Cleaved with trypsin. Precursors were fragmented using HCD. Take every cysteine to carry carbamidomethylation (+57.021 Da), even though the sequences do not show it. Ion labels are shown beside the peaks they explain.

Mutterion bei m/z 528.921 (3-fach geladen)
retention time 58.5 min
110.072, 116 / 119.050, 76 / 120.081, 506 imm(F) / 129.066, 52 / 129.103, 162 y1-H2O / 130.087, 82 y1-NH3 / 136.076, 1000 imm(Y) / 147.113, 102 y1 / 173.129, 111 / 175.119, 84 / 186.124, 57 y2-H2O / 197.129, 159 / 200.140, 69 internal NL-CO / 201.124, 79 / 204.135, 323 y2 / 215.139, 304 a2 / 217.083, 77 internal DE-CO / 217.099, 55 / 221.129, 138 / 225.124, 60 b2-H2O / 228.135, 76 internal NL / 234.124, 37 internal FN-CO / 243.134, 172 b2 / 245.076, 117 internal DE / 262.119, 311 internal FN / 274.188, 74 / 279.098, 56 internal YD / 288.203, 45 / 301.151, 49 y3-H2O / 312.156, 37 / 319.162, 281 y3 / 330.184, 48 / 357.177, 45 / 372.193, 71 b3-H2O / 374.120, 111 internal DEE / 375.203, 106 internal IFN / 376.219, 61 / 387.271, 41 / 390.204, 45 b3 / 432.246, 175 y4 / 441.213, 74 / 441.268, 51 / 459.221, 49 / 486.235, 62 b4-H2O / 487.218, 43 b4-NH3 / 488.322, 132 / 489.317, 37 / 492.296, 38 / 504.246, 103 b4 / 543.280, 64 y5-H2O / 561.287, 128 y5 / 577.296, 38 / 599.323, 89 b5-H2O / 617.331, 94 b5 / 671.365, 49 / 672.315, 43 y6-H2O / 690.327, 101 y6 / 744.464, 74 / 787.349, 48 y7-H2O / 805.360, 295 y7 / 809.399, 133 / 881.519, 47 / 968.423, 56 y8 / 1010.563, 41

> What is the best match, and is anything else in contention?
EIFNLYDEELDGK, firm

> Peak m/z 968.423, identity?
At m/z 968.423 the ion is y8, which denotes the last 8 residues (YDEELDGK), charge 1+.

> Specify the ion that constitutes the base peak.
mz=136.076; ion=imm(Y); description=the immonium ion of tyrosine

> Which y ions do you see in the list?
y1, y2, y3, y4, y5, y6, y7 and y8.

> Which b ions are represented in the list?
b2, b3, b4 and b5.